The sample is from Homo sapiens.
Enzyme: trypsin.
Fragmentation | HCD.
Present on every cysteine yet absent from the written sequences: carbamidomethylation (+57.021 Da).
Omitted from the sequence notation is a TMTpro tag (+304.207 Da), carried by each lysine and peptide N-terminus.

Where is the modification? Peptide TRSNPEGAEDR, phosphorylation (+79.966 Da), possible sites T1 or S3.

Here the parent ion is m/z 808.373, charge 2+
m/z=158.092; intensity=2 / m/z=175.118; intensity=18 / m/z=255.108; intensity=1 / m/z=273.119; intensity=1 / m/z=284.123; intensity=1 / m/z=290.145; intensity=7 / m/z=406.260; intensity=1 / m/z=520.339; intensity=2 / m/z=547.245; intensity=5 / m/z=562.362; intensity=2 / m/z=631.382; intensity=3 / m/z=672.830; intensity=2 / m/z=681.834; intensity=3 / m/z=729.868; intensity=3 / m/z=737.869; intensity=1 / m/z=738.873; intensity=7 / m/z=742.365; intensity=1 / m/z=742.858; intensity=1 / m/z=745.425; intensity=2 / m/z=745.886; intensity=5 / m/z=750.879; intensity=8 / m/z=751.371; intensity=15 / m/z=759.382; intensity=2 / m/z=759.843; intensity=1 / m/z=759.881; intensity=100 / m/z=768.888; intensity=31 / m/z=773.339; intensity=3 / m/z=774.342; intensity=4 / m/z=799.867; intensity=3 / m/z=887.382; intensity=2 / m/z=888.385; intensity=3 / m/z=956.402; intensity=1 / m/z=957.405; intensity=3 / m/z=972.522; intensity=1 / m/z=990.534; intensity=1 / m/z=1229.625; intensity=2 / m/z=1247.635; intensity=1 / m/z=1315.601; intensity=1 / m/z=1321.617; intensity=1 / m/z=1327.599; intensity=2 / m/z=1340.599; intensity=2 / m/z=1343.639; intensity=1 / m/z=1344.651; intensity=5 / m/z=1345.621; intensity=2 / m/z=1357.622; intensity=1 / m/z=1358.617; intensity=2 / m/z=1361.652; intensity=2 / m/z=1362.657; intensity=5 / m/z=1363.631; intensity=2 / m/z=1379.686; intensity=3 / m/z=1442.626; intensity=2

The modified site is S3, giving TRS(+79.97)NPEGAEDR. When tested against b1 at 406.260 and b2 at 562.362, the placement at S3 holds and the placement at T1 does not.

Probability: 0.99
Fragment ions:
158.092: y1-NH3
175.118: y1
273.119: y2-NH3
290.145: y2
406.260: b1
547.245: y5
562.362: b2
631.382: b3-H3PO4
745.425: b4-H3PO4
759.382: precursor-H3PO4++
773.339: y7
887.382: y8
956.402: y9-H3PO4
1343.639: b10-H3PO4